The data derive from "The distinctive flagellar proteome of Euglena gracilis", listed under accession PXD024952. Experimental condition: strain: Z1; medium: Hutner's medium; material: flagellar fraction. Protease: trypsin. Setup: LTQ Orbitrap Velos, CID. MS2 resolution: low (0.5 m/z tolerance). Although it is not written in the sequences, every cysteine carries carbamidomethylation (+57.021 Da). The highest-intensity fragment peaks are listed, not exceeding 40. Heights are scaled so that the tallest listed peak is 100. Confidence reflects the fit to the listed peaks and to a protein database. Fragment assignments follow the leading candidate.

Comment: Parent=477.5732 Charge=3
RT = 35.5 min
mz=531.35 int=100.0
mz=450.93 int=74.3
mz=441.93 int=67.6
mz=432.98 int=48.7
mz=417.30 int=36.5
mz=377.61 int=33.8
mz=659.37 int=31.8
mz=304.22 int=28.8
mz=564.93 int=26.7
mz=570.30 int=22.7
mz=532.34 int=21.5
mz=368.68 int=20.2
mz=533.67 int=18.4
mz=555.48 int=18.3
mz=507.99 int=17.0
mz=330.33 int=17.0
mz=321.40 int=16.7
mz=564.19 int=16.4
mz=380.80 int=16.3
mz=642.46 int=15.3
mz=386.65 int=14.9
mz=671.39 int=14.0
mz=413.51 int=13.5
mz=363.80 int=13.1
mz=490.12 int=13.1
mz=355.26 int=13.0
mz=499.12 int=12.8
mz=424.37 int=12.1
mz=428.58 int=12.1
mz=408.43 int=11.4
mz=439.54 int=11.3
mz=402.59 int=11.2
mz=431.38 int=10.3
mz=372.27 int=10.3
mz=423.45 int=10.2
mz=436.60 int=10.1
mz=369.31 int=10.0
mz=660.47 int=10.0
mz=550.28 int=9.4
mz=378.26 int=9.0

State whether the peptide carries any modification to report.
No modifications to list.

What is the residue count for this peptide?
Peptide length = 12 residues.

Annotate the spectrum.
304.22 y2 +ER, 417.30 y3 +L, 531.35 y4 +N, 659.37 y5 +Q, 380.80 y6++ +T, 431.38 y7++ +T, 570.30 b5, 671.39 b6 +T, 386.65 b7++ +T, 450.93 b8++ +Q, 507.99 b9++ +N, 441.93 b8-H2O++, 532.34 y4 iso1, 660.47 y5 iso1

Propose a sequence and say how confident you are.
GDHLFTTQNLER (confidence 0.99)

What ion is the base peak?
The ion at m/z 531.35 is y4, corresponding to the last 4 residues (NLER), charge 1+.

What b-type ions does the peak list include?
b5, b6, b7, b8 and b9.